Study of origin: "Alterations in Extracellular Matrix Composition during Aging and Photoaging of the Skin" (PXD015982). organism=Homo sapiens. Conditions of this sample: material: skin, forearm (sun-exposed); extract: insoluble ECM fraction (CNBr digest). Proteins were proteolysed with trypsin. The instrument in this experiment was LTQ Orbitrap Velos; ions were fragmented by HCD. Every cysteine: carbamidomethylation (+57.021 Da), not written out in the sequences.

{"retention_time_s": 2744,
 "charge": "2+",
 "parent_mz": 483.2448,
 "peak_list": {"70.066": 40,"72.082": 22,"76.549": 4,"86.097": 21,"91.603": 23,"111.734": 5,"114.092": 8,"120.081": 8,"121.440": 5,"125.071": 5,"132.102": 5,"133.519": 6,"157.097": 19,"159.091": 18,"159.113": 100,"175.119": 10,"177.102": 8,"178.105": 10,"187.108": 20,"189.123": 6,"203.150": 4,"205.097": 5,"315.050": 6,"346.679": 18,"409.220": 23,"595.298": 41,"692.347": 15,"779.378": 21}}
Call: SVSPWAYR
Confidence: confident
Elemental formula: C45H64N12O12 | Mass error: -1.7 ppm | Observed mass: 964.475 Da
Assignments: 70.066 is P immonium; 72.082 is V immonium; 159.091 is W immonium; 159.113 is a2; 175.119 is y1; 187.108 is b2; 346.679 is y5 2+; 409.220 is y3; 595.298 is y4; 692.347 is y5; 779.378 is y6